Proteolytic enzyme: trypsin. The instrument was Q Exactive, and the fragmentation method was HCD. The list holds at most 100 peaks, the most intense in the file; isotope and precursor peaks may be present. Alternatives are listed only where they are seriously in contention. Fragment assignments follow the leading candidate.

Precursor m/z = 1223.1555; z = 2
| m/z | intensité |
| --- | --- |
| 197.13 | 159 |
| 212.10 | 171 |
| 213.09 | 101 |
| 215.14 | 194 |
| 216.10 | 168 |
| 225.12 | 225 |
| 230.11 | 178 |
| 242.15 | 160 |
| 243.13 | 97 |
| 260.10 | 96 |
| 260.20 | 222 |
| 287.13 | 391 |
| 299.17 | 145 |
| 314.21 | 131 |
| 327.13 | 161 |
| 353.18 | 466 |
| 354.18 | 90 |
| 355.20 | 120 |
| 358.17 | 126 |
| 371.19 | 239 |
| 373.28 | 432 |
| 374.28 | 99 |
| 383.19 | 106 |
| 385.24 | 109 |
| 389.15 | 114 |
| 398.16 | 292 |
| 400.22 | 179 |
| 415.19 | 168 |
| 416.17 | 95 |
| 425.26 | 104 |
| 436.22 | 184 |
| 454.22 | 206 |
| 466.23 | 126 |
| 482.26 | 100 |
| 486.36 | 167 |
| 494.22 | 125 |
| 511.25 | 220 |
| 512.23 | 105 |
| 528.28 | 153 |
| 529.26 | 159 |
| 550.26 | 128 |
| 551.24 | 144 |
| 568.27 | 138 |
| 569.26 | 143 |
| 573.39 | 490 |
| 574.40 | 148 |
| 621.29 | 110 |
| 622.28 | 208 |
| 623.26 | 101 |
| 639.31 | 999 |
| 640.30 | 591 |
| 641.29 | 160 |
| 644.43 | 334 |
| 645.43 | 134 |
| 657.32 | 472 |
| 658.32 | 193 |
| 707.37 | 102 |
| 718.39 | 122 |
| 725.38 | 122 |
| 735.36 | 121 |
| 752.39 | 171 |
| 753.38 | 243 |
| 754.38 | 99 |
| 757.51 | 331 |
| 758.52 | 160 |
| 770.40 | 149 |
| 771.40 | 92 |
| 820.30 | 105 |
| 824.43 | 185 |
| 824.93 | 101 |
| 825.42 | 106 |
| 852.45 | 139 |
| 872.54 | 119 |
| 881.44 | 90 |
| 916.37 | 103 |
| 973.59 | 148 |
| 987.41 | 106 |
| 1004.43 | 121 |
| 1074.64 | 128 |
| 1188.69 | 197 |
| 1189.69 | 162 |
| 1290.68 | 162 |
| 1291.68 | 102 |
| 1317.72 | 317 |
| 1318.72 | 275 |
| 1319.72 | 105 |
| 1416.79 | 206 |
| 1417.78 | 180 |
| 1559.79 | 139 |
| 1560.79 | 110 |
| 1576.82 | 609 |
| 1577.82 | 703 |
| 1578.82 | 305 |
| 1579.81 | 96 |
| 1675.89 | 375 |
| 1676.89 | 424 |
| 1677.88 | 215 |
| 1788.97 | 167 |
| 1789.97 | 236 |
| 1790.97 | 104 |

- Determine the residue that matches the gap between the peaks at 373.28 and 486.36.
  They sit 113.08 apart, and that matches leucine or isoleucine (L/I) (residue mass 113.08).

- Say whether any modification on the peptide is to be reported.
  Yes, this peptide carries carbamidomethylation on C9.

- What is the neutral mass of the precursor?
  With 1.00728 as the proton mass, (m/z − 1.00728) × 2 = 2444.296 Da.

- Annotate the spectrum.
  b6-18	639.31
y14 iso1	1577.82
y14	1576.82
b6-17	640.30
y5	573.39
b6	657.32
b3-18	353.18
y3	373.28
y15 iso1	1676.89
int(TNA)	287.13
y15	1675.89
y6	644.43
y7	757.51
y12	1317.72
y14 iso2	1578.82
y12 iso1	1318.72
b7-17	753.38
b3	371.19
y16 iso1	1789.97
b2-18	225.12
y2	260.20
y15 iso2	1677.88
b4-18	454.22
y13	1416.79
y11	1188.69
a2	215.14
b6 iso1	658.32
y13 iso1	1417.78
int(TNAL)	400.22
int(QT)	230.11
b7-18	752.39
int(QT-18)	212.10
int(QTNA)	415.19
int(TN)	216.10
y16	1788.97
y4	486.36
y11 iso1	1189.69
y7 iso1	758.52
int(LQ)	242.15
b7	770.40
y5 iso1	574.40
y9	973.59
int(NAL)	299.17
b5-17	569.26
b8-17	852.45
y14-17	1559.79
b5-18	568.27
y6 iso1	645.43
int(SIL)	314.21
y10	1074.64
y8	872.54
int(C[Carbamidomethyl]VE)	389.15
y14-17 iso1	1560.79
int(LASI)	385.24
y12 iso2	1319.72
y16 iso2	1790.97
b7-17 iso1	754.38
y3 iso1	374.28
b2	243.13
y14 iso3	1579.81
int(VC[Carbamidomethyl])	260.10
b7 iso1	771.40
b3-18 iso1	354.18

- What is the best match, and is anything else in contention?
  ELQTNALVC[Carbamidomethyl]VENTTDLASILIK (confidence 99%)

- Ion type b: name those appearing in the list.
  b2, b3, b6 and b7.

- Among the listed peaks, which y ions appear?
  y2, y3, y4, y5, y6, y7, y8, y9, y10, y11, y12, y13, y14, y15 and y16.

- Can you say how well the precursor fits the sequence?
  Calculated m/z 1223.1489 implies an error of +5.4 ppm.

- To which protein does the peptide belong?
  Titin (A0A480SN35), residues 21687 to 21708 (shared; other genes: 18).